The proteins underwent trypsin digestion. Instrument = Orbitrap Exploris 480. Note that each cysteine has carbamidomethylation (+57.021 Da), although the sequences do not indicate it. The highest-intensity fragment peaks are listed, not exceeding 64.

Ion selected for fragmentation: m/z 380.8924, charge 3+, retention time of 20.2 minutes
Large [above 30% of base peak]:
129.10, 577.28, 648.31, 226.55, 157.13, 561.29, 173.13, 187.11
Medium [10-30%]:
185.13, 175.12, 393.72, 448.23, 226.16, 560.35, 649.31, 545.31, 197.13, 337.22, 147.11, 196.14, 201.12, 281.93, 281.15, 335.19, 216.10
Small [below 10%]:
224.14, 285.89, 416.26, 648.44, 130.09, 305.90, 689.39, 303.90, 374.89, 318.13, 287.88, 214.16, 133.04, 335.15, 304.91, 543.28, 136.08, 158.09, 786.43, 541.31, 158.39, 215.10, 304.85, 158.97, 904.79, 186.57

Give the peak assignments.
m/z 147.11: y1
m/z 335.19: y3
m/z 561.29: y5
m/z 281.15: y5 2+
m/z 689.39: y6
m/z 786.43: y7
m/z 393.72: y7 2+
m/z 129.10: y1-H2O
m/z 130.09: y1-NH3
m/z 543.28: y5-H2O
m/z 224.14: b2-H2O
m/z 337.22: b3-H2O
m/z 214.16: a2
m/z 374.89: prec-H2O 3+

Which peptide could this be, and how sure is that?
QLLPKPETSK (confidence 0.99)

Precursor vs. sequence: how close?
Theoretical m/z 380.8923; mass error +0.3 ppm.

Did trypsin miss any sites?
Zero.

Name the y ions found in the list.
y1, y3, y5, y6 and y7.